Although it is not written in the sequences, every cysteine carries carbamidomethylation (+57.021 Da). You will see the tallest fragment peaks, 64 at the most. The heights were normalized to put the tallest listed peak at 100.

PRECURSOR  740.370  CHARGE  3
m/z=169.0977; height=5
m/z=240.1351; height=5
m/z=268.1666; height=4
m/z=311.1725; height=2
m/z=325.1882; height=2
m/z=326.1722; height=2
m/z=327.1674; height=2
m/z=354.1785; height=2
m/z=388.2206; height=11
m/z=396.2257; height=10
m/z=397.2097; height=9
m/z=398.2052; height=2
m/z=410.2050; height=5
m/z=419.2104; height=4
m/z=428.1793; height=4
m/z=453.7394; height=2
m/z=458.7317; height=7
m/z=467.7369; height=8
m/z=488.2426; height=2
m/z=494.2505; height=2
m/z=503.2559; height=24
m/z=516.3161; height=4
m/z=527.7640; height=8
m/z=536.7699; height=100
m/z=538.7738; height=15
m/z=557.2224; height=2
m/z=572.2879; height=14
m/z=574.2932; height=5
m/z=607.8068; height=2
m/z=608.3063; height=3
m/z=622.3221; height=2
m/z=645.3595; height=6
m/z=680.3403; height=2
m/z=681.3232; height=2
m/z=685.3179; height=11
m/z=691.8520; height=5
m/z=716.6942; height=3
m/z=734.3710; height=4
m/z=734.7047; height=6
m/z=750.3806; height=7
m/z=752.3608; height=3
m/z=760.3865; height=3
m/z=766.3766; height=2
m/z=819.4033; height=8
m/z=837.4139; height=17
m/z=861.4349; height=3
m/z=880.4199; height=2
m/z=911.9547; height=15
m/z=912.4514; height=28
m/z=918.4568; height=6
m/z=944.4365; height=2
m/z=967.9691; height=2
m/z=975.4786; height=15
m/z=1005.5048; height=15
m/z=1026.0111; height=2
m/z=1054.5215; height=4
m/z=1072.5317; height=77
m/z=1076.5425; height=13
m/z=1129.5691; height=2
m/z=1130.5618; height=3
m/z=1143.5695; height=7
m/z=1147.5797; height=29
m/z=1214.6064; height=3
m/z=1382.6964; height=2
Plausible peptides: {"APVQ[+0.9840]PQQSPAAAPGGTDEKPSGK": "55%", "APVQPQ[+0.9840]QSPAAAPGGTDEKPSGK": "25%", "PAVQ[+0.9840]PQQSPAAAPGGTDEKPSGK": "15%"}
Precursor neutral mass: 2218.088 Da
Marked peaks, taking the likeliest candidate:
ion	m/z
y(11)^2	536.7699
y(11)	1072.5317
b(12)	1147.5797
y(19)^2 13C	912.4514
b(8)	837.4139
b(10)	1005.5048
y(19)^2	911.9547
y(10)	975.4786
y(12)^2	572.2879
b(11)	1076.5425
y(4)	388.2206
b(4)	397.2097
b(8)-H2O	819.4033
y(11)-H2O^2	527.7640
b(7)	750.3806
y(12)	1143.5695
y(6)	645.3595
y(9)	918.4568
precursor-H2O^3 13C	734.7047
b(2)	169.0977
int(PAA)	240.1351
y(15)^2	691.8520
b(3)	268.1666
y(5)	516.3161
int(PGGTD)	428.1793
y(11)-H2O	1054.5215
precursor-H2O^3	734.3710
y(7)	760.3865
y(22)^3	716.6942
y(8)	861.4349
y(13)	1214.6064
b(12)-NH3	1130.5618
b(6)	622.3221
y(10)^2	488.2426
y(15)	1382.6964
int(PAAA)	311.1725
y(21)^2	1026.0111
b(12)-H2O	1129.5691
int(PGGTDE)	557.2224
y(13)^2	607.8068
y(20)-NH3^2	967.9691
int(PQQ)	354.1785
int(SPAA)	327.1674
int(PVQ[+0.9840])	326.1722

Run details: The biological source of the sample is Homo sapiens. Sample details: treatment: in situ SDA crosslinking with UV; fraction: SEC fraction 8. Protease for the digest: trypsin. Measured on Orbitrap Eclipse.